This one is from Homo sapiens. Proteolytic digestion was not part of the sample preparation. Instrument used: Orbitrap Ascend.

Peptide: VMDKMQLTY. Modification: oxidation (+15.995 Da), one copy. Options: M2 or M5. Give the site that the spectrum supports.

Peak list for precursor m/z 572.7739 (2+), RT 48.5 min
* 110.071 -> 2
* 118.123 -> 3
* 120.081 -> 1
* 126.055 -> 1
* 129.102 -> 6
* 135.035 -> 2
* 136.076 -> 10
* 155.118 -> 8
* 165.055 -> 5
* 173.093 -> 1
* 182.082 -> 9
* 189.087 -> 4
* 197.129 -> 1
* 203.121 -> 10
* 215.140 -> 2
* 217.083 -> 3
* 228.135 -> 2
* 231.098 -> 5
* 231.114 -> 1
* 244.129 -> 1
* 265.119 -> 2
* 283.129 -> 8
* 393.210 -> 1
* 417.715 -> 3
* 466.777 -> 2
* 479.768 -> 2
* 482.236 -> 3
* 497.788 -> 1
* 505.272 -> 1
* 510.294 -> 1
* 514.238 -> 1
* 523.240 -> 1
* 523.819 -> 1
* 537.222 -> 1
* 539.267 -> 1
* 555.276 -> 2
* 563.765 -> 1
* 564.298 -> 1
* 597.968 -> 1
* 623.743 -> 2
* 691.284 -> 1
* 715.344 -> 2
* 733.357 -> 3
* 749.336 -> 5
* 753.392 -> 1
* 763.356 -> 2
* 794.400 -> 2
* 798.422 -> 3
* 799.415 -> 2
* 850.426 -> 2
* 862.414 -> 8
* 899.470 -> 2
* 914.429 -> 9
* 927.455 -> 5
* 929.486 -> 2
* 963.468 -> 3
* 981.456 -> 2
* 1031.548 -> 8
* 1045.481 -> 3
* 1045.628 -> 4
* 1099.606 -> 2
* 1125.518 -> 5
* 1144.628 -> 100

For b2 at 231.114, y6 at 799.415 and y7 at 914.429, M5 gives a match and placement on M2 gives none. The modification is placed on M5, which gives VMDKM[Oxidation]QLTY.

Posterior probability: 99%
Peak annotations: 136.08: Y immonium, 182.08: y1, 203.12: a2, 231.11: b2, 265.12: y2-H2O, 283.13: y2, 482.24: b8++, 514.24: y8-H2O++, 523.24: y8++, 563.77: prec-H2O++, 749.34: b6, 798.42: b7-CH4SO, 799.42: y6, 862.41: b7, 899.47: b8-CH4SO, 914.43: y7, 963.47: b8, 1045.48: y8